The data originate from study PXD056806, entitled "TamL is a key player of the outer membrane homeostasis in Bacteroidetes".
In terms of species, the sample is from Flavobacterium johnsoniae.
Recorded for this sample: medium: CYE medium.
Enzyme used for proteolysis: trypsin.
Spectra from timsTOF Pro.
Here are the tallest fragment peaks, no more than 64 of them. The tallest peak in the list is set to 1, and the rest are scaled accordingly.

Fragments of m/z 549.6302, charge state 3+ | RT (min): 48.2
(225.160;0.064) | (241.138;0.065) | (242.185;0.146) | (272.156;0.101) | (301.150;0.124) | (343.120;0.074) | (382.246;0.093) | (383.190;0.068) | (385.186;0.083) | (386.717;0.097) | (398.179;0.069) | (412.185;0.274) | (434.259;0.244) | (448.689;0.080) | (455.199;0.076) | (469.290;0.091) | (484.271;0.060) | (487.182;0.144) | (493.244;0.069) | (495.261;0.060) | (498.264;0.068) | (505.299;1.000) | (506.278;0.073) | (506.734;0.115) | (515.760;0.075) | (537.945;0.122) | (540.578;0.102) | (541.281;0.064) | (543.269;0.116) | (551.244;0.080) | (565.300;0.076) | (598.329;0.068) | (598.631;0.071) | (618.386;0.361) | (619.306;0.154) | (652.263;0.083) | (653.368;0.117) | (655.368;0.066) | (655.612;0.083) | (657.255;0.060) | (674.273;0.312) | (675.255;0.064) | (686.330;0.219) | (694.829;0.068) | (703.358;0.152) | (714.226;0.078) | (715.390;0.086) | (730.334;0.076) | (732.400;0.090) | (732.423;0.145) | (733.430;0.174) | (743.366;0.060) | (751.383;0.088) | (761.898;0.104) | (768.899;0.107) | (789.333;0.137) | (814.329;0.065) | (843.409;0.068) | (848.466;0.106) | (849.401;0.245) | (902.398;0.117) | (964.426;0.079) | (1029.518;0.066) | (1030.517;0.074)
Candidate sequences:
#1 LKPEGQFDNLASVTK - highly likely
Modified residues: none
Chemical formula: C73H119N19O24
Precursor mass error: +0.7 ppm
Cleavages seen: 6 of 14
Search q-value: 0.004
Cleavage: one end was not made by the enzyme
Residues whose order the peaks leave open: L1-K2, P3-Q6, F7-D8, S12-K15
Labelled peaks:
- 225.160: b2-NH3
- 242.185: b2
- 412.185: internal-PEGQ
- 434.259: y4
- 505.299: y5
- 506.734: b9-NH3^2
- 618.386: y6
- 653.368: b6
- 694.829: y13-NH3^2
- 703.358: y13^2
- 715.390: y7-NH3
- 732.423: y7
- 1029.518: b9
- 1030.517: b9 13C